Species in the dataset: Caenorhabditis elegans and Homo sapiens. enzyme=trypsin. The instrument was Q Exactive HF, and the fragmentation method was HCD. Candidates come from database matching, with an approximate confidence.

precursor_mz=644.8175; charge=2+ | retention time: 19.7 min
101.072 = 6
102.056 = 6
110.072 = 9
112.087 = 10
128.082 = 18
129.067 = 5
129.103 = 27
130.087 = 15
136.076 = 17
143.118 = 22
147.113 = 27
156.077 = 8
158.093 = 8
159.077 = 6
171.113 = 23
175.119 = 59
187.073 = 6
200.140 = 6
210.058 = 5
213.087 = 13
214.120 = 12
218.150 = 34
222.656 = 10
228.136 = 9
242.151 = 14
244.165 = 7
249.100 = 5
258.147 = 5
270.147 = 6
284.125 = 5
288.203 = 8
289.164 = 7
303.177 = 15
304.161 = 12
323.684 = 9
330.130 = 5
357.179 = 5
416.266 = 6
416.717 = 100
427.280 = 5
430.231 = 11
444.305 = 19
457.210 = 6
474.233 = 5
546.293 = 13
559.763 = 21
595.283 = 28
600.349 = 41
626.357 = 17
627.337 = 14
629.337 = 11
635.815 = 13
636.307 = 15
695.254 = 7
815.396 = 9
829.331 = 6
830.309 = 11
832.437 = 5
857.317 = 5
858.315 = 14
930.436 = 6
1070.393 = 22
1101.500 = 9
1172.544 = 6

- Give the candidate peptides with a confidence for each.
  1) VAGNDGESDRLR (99%)

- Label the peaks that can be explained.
  101.07 -> int. AG-CO | 102.06 -> imm E | 112.09 -> imm R-NH3 | 129.07 -> int. AG | 143.12 -> a2 | 158.09 -> y1-NH3 | 159.08 -> int. GE-CO | 171.11 -> b2 | 175.12 -> y1 | 187.07 -> int. GE | 200.14 -> a3 | 228.14 -> b3 | 288.20 -> y2 | 416.72 -> y7++ | 427.28 -> y3-NH3 | 444.31 -> y3 | 457.21 -> b5 | 474.23 -> y8++ | 559.76 -> y10++ | 595.28 -> y11++ | 629.34 -> y5-NH3 | 635.82 -> p-H2O++ | 636.31 -> p-NH3++ | 815.40 -> y7-NH3 | 930.44 -> y8-NH3 | 1101.50 -> y10-NH3

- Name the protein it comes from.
  MICOS complex subunit MIC19 (chch-3, Q21551, Caenorhabditis elegans), residues 45 to 56.

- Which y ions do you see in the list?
  y1, y2, y3, y7, y8, y10 and y11.

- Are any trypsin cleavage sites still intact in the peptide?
  Missed sites: 1, after R10.